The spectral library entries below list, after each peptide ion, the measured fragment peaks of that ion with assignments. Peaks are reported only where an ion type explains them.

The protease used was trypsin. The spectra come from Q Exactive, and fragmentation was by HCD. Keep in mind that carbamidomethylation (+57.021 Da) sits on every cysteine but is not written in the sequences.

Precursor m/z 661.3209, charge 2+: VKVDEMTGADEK
102.056 7 Imm-E
129.103 100 y1-H2O
130.087 8 y1-NH3
147.113 14 y1
228.171 9 b2
244.093 6 internal GAD
258.145 10 y2-H2O
276.156 8 y2
327.240 3 b3
345.142 3 internal TGAD
391.184 4 y3
519.242 6 y5
611.786 4 y11(2+)
620.290 8 y6
751.332 4 y7
880.375 5 y8
995.399 10 y9
1094.470 13 y10
Confidence in the match: almost certain, 99%

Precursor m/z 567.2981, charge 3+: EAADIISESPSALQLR
173.092 72 a2
175.119 47 y1
183.077 43 b2-H2O
201.087 41 b2
369.141 46 b4-H2O
387.151 21 b4
392.738 32 y7(2+)
416.262 19 y3
529.346 31 y4
600.384 38 y5
687.416 78 y6
784.469 100 y7
871.502 29 y8
Confidence in the match: highly likely, 90%

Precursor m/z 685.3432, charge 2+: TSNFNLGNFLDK
120.081 100 Imm-F
129.103 48 y1-H2O
130.087 18 y1-NH3
147.113 33 y1
161.092 37 a2
171.077 11 b2-H2O
172.072 10 internal GN
189.087 25 b2
200.140 8 internal NL-CO
202.082 13 internal SN
228.135 12 internal NL
234.124 38 internal NF-CO
244.129 7 y2-H2O
262.119 31 internal NF
262.140 40 y2
285.120 10 b3-H2O
285.156 12 internal NLG
303.130 13 b3
319.140 30 internal GNF
375.225 22 y3
376.187 7 internal FLD
432.225 10 internal FNLG
450.198 8 b4
522.293 21 y4
636.335 11 y5
693.358 72 y6
806.442 34 y7
903.455 13 y8-NH3
920.484 29 y8
1067.550 11 y9
Confidence in the match: almost certain, 99%

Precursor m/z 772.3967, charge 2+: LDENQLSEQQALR
158.093 9 y1-NH3
175.119 41 y1
201.124 25 a2
229.119 32 b2
288.203 11 y2
359.240 13 y3
487.299 11 y4
615.358 23 y5
744.403 25 y6
831.433 100 y7
944.517 57 y8
1054.560 9 y9-H2O
1055.556 12 y9-NH3
1072.577 14 y9
1186.621 8 y10
Confidence in the match: highly likely, 90%

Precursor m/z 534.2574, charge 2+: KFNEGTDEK
74.061 5 Imm-T
84.045 4 Imm-E-H2O
84.082 100 Imm-K-NH3
101.108 7 a1
102.056 8 Imm-E
120.081 14 Imm-F
129.103 96 y1-H2O
130.087 15 y1-NH3
147.113 32 y1
258.145 34 y2-H2O
276.156 17 y2
276.169 3 b2
288.119 6 internal EGT
391.182 4 y3
403.147 4 internal EGTD
549.252 6 y5
678.294 5 y6
775.320 3 b7-NH3
792.342 16 b7
939.403 9 y8
Confidence in the match: almost certain, 99%